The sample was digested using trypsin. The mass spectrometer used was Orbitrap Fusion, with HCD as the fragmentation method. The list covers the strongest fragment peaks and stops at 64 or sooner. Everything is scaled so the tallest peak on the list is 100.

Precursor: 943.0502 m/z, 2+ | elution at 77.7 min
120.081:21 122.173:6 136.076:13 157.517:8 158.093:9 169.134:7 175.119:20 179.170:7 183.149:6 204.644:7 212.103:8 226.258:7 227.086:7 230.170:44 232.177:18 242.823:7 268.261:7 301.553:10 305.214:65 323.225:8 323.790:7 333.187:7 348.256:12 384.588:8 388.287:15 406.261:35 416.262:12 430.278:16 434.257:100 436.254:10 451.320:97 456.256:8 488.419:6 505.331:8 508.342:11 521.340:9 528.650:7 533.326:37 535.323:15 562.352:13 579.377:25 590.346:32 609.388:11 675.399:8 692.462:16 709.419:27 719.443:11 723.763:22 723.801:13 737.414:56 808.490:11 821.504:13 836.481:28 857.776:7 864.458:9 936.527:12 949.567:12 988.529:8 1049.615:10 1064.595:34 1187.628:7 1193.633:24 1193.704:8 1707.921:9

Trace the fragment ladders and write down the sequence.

Precursor m/z 943.0502 at 2+ works out to 1884.086 Da neutral mass.

Reading from the C-terminal end, the y series starts at water plus a proton (19.018):
y1 451.320: +432.302 = K(+304.21)
y2 579.377: +128.057 = Q
y3 692.462: +113.085 = L/I
y4 821.504: +129.042 = E
y5 936.527: +115.023 = D
y6 1049.615: +113.088 = L/I
Taking the last y ion from MH+ leaves 835.48 = unidentified residues

b ladder, read from the N-terminal end, beginning with a proton (1.007):
b1 434.257: +433.250 = E with the terminal +304.21
b2 533.326: +99.069 = V
b3 590.346: +57.020 = G
b4 737.414: +147.068 = F
b5 836.481: +99.067 = V
b6 949.567: +113.086 = L/I
b7 1064.595: +115.028 = D
b8 1193.633: +129.038 = E
MH+ minus water minus the last b ion: 673.45 = unidentified residues

The matched sequence, (+304.21)-EVGFVLDEIQK(+304.21), has a theoretical mass of 1884.085 Da. The masses do not tell L from I, so that choice is not read from the ladders.

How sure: 99%
Fragment ions: 120.081 [immonium F] | 305.214 [whole tag] | 406.261 [a1+] | 434.257 [b1+] | 451.320 [y1+] | 505.331 [a2+] | 533.326 [b2+] | 562.352 [a3+] | 579.377 [y2+] | 590.346 [b3+] | 692.462 [y3+] | 709.419 [a4+] | 737.414 [b4+] | 808.490 [a5+] | 821.504 [y4+] | 836.481 [b5+] | 936.527 [y5+] | 949.567 [b6+] | 1049.615 [y6+] | 1064.595 [b7+] | 1193.633 [b8+]